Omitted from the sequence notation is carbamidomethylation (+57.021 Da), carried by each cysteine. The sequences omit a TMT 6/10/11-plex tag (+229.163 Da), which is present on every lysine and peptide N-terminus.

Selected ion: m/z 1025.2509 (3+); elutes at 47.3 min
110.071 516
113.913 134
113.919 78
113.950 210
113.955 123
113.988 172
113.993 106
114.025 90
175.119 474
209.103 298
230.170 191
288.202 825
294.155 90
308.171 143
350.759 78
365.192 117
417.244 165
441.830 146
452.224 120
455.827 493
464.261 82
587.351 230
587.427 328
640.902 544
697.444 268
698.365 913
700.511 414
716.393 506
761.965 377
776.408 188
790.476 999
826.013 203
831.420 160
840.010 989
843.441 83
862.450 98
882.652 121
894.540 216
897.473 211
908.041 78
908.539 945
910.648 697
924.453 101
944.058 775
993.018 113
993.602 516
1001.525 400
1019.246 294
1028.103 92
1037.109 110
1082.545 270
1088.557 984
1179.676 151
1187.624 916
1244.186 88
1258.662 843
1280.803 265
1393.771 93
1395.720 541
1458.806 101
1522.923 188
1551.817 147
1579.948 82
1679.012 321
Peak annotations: 175.119 y1 +R, 288.202 y2 +I, 417.244 y3 +E, 587.351 y5 +AV, 716.393 y6 +E, 831.420 y7 +D, 1001.525 y9 +GL, 1088.557 y10 +S, 1187.624 y11 +V, 1258.662 y12 +A, 1395.720 y13 +H, 698.365 y13(2+), 1551.817 y15 +GV, 776.408 y15(2+), 897.473 y17(2+) +LE, 1082.545 y21(2+), 587.427 b1 +K, 700.511 b2 +L, 350.759 b2(2+), 910.648 b4 +PI, 455.827 b4(2+), 1280.803 b8, 640.902 b8(2+), 697.444 b9(2+) +L, 1522.923 b10 +E, 761.965 b10(2+), 1579.948 b11 +G, 790.476 b11(2+), 1679.012 b12 +V, 840.010 b12(2+), 908.539 b13(2+) +H, 944.058 b14(2+) +A, 1037.109 b16(2+) +VS, 1179.676 b19(2+) +GLD, 1244.186 b20(2+) +E, 1393.771 b23(2+) +AVE, 1028.103 b16-H2O(2+), 882.652 a4, 1019.246 prec-H2O(3+), 209.103 int. HA, 294.155 int. GVH, 308.171 int. VHA, 365.192 int. GVHA, 110.071 immonium H, 230.170 intact tag
Candidate: KLPIPGTDLEGVHAVSGLDEAVEIR
Estimated probability: 0.99
Lower-ranked matches: -
Modified residues: only the fixed ones
Precursor mass error: +2.7 ppm
Explained intensity: 87%
Cleavages seen: 18 of 24
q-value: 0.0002
Measured neutral mass: 3072.731 Da
Order not shown by the fragments: P3-I4, P5-D8, G17-L18, A21-V22

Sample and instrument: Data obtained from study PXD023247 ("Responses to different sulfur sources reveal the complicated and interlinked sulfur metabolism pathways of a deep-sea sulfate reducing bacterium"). Biological source: Oceanidesulfovibrio marinus. The digestion used trypsin. The peptide ions were fragmented by HCD; the mass spectrometer was Q Exactive Plus.